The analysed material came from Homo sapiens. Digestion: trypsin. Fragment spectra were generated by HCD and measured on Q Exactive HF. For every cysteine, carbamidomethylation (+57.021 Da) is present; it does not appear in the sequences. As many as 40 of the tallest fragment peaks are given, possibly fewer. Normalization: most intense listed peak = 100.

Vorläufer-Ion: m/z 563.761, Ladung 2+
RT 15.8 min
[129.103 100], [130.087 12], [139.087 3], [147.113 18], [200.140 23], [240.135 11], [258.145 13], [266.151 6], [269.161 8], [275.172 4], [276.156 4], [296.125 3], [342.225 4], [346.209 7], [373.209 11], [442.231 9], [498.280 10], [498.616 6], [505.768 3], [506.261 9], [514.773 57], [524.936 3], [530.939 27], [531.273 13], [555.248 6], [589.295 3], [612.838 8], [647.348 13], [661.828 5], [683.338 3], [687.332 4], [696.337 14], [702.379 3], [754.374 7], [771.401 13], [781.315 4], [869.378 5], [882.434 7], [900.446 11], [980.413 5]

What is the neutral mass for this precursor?
1125.507 Da, which is the difference m/z − 1.00728 multiplied by 2.

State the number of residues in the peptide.
9 amino acid residues.

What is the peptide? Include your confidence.
KES[Phospho]LNEAQK (very strong)

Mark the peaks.
129.103 [y1-H2O], 514.773 [precursor-H3PO4++], 147.113 [y1], 258.145 [b2], 771.401 [y7-H3PO4], 130.087 [y1-NH3], 900.446 [y8-H3PO4], 240.135 [b2-H2O], 882.434 [b8-H3PO4], 754.374 [b7-H3PO4], 346.209 [y3], 555.248 [precursor-NH3++], 869.378 [y7], 980.413 [b8], 275.172 [y2], 781.315 [b6], 683.338 [b6-H3PO4], 589.295 [y5], 702.379 [y6]

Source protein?
Spectrin alpha chain, erythrocytic 1 (SPTA1, P02549), residues 1282 to 1290.